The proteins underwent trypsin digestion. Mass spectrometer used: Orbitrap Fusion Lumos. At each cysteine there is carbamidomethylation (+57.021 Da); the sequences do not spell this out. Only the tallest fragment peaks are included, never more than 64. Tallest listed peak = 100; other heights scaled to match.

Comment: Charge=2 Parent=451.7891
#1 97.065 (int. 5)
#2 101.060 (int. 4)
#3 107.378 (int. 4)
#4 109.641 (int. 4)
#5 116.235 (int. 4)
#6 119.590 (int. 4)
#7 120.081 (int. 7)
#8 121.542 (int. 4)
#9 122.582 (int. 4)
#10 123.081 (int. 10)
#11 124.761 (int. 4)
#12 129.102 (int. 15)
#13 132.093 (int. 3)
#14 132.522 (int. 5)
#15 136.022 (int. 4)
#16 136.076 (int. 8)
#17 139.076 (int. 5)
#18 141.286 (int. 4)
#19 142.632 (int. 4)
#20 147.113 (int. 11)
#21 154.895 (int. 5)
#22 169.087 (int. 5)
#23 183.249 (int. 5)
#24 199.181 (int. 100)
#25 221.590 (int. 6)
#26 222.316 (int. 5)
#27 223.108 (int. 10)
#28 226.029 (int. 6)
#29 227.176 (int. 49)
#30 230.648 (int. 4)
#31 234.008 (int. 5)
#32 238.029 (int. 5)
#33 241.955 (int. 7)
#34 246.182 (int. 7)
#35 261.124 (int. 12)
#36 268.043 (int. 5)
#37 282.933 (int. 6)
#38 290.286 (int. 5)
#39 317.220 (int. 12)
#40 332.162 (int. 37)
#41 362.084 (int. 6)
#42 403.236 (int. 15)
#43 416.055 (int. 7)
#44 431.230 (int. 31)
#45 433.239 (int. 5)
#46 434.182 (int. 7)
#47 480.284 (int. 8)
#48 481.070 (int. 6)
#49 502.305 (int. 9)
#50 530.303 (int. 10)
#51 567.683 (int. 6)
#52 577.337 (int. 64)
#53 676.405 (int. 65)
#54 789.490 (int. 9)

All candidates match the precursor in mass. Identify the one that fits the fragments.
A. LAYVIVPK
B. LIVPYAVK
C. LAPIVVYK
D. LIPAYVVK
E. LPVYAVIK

B - LIVPYAVK. Series b and y, matched ions: 2 for A, 8 for B, 2 for C, 5 for D and 2 for E.

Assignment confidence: very high, 99%
Ion assignments: [(199.181, "a2"), (676.405, "y6"), (577.337, "y5"), (227.176, "b2"), (332.162, "internal PYA"), (431.230, "internal VPYA"), (129.102, "y1-H2O"), (317.220, "y3"), (261.124, "internal PY"), (147.113, "y1"), (789.490, "y7"), (480.284, "y4"), (136.076, "Imm-Y"), (246.182, "y2")]